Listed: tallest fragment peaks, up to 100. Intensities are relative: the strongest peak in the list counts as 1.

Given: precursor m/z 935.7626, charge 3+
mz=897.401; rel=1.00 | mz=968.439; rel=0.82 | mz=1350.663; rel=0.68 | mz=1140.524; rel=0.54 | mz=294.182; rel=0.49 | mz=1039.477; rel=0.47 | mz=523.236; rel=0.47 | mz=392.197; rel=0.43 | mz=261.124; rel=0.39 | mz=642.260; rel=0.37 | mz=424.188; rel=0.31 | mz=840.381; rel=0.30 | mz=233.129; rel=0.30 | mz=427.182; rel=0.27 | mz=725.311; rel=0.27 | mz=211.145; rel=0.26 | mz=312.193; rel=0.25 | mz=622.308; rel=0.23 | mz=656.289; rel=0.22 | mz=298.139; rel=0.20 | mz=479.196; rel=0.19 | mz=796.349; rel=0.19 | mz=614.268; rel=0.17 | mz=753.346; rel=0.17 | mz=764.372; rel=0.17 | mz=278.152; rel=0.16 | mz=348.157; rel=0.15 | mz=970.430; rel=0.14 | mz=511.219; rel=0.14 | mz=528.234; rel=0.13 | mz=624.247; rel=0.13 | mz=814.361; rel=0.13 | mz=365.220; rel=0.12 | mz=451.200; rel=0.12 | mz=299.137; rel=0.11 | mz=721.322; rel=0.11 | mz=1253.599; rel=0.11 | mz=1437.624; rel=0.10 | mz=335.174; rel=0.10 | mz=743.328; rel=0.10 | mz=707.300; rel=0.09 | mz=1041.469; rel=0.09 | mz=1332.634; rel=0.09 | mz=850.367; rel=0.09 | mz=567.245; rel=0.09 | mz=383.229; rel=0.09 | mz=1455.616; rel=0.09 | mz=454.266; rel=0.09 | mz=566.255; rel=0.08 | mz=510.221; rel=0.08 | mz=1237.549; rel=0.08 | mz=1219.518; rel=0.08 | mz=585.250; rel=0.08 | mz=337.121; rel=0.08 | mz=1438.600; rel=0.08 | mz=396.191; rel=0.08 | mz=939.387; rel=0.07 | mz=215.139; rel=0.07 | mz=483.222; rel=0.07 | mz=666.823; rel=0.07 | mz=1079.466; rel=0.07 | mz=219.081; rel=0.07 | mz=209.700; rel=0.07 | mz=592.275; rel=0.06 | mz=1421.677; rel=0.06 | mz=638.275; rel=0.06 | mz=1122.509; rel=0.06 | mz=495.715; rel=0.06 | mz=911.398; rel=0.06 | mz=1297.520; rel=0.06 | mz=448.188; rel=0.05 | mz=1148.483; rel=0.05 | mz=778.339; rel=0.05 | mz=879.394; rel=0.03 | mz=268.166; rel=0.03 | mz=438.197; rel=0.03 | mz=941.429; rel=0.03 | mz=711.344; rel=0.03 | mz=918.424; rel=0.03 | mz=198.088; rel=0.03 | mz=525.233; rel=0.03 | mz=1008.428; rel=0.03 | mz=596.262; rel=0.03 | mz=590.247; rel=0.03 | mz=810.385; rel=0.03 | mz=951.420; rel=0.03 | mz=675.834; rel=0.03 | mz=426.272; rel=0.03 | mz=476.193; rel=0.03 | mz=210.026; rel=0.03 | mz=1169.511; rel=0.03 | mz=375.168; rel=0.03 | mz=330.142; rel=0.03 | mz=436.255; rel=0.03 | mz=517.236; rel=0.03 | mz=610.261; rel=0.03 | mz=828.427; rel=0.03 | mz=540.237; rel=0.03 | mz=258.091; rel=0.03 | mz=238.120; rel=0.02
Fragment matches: [(278.15, "y2 +MK"), (335.17, "y3 +G"), (392.20, "y4 +G"), (523.24, "y5 +M"), (622.31, "y6 +V"), (753.35, "y7 +M"), (840.38, "y8 +S"), (897.40, "y9 +G"), (968.44, "y10 +A"), (1039.48, "y11 +A"), (1140.52, "y12 +T"), (1253.60, "y13 +L"), (1350.66, "y14 +P"), (675.83, "y14(2+)"), (711.34, "y15(2+) +A"), (219.08, "b2 +MS"), (479.20, "b4 +PY"), (642.26, "b5 +Y"), (939.39, "b8 +PAE"), (1455.62, "b14"), (261.12, "y2-NH3"), (375.17, "y4-NH3"), (879.39, "y9-H2O"), (951.42, "y10-NH3"), (1122.51, "y12-H2O"), (1332.63, "y14-H2O"), (666.82, "y14-H2O(2+)"), (810.39, "y18-NH3(2+)"), (624.25, "b5-H2O"), (451.20, "a4"), (614.27, "a5"), (911.40, "a8"), (211.15, "int. PL"), (215.14, "int. LT"), (294.18, "int. PLT-H2O"), (298.14, "int. PAE"), (312.19, "int. PLT"), (330.14, "int. SPY-H2O"), (348.16, "int. SPY"), (383.23, "int. APLT"), (424.19, "int. PYY"), (427.18, "int. PAEE"), (454.27, "int. PLTAA"), (511.22, "int. SPYY"), (528.23, "int. PAEET"), (585.25, "int. PAEETG"), (592.28, "int. PYYPA"), (721.32, "int. PYYPAE")]
Peptide matches:
1. MSPYYPAEETGASAPLTAAGSMVMGGMK	very high
Modifications: none; Theoretical neutral mass: 2804.2529 Da; Precursor error: +4.6 ppm; Protein match: Glideosome-associated protein with multiple-membrane spans GAPM3 (BN1205_019430, B9PIA4); Taxon: Toxoplasma gondii; Neutral mass: 2804.266 Da; Order not fixed by the main ion series: M1-S2, P3-Y4, P6-E8, E9-S13, M27-K28

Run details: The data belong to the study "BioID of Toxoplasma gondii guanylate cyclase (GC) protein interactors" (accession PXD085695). Biological source: Toxoplasma gondii RH. Sample conditions: strain: RH; material: tachyzoites (purified from human foreskin fibroblasts); treatment: biotin 160 µM; time: 18 h; medium: D10 medium on human foreskin fibroblasts; extract: streptavidin pull-down of biotinylated proteins, on-bead trypsin digest. Protease used: trypsin. Recorded on Q Exactive.